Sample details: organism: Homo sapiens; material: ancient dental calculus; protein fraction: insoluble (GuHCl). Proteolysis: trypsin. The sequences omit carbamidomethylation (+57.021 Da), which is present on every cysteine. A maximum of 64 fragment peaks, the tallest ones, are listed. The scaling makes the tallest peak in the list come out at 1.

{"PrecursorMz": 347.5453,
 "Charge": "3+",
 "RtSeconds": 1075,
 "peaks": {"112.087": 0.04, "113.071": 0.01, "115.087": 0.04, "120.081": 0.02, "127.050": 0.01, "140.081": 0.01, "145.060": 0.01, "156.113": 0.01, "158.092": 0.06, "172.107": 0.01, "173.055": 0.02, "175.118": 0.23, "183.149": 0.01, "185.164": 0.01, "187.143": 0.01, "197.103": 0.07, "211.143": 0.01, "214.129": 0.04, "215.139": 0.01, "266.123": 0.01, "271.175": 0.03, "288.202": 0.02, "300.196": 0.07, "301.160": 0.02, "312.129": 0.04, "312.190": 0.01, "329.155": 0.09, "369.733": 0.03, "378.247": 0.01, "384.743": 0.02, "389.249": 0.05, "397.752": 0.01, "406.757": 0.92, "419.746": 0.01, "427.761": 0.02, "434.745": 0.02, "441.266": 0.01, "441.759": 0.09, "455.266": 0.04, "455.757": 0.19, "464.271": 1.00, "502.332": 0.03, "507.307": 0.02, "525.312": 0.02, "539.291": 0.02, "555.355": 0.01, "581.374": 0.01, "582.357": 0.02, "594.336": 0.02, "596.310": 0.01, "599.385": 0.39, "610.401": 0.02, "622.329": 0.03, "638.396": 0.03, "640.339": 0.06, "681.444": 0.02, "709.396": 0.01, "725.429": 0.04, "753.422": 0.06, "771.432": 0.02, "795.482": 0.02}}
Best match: LN(deam)GRPLTLR, tentative, 50%; LN(deam)GRPITLR, tentative, 50%
Leucine and isoleucine cannot be told apart here.
Neutral mass: 1039.614 Da
Ion assignments for the first candidate: [(175.118, "y1"), (288.202, "y2"), (389.249, "y3"), (502.332, "y4"), (599.385, "y5"), (300.196, "y5^2"), (378.247, "y6^2"), (406.757, "y7^2"), (464.271, "y8^2"), (539.291, "b5"), (753.422, "b7"), (158.092, "y1-NH3"), (271.175, "y2-NH3"), (581.374, "y5-H2O"), (582.357, "y5-NH3"), (369.733, "y6-NH3^2"), (795.482, "y7-NH3"), (397.752, "y7-H2O^2"), (455.266, "y8-H2O^2"), (455.757, "y8-NH3^2"), (725.429, "a7"), (145.060, "internal-N(deam)G-CO"), (173.055, "internal-N(deam)G"), (183.149, "internal-PL-CO"), (187.143, "internal-LT-CO"), (211.143, "internal-PL"), (214.129, "internal-GR"), (215.139, "internal-LT"), (312.190, "internal-PLT"), (329.155, "internal-N(deam)GR"), (112.087, "Imm-R-NH3")]